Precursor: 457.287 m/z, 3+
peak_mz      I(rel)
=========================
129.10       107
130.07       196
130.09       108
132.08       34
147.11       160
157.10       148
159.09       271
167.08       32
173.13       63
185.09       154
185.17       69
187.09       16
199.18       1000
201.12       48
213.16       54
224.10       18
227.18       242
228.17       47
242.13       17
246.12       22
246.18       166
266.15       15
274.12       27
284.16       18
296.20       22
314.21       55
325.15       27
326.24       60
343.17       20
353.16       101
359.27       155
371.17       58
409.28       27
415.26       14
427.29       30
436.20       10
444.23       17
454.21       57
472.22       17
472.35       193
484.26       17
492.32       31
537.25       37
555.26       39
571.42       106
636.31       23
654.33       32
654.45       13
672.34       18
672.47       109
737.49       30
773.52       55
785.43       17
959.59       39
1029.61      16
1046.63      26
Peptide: LIPSWTTVILVK
Conf.: 0.99
PTMs: none
Formula: C67H112N14O16
Calculated mass: 1368.8381 Da
Intensity explained: 85%
Backbone bonds with an ion: 10 of 11
Source protein: Calcium/calmodulin-dependent protein kinase kinase 1 (CAMKK1, Q8N5S9)
Location: 440-451
Ions assigned:
  147.11 y1
  246.18 y2
  359.27 y3
  472.35 y4
  571.42 y5
  672.47 y6
  773.52 y7
  959.59 y8
  1046.63 y9
  227.18 b2
  129.10 y1-H2O
  130.09 y1-NH3
  228.17 y2-H2O
  654.45 y6-H2O
  199.18 a2
  157.10 PS-CO internal
  167.08 PS-H2O internal
  173.13 TV-CO internal
  185.09 PS internal
  185.17 VI-CO internal
  201.12 TV internal
  213.16 VI internal
  246.12 SW-CO internal
  274.12 SW internal
  296.20 TVI-H2O internal
  314.21 TVI internal
  326.24 VIL internal
  353.16 PSW-H2O internal
  371.17 PSW internal
  415.26 TTVI internal
  427.29 TVIL internal
  472.22 PSWT internal
  484.26 IPSW internal
  672.34 PSWTTV internal
  159.09 Imm-W

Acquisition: The material is from Homo sapiens. Proteolytic enzyme: trypsin. The peptide ions were fragmented by HCD.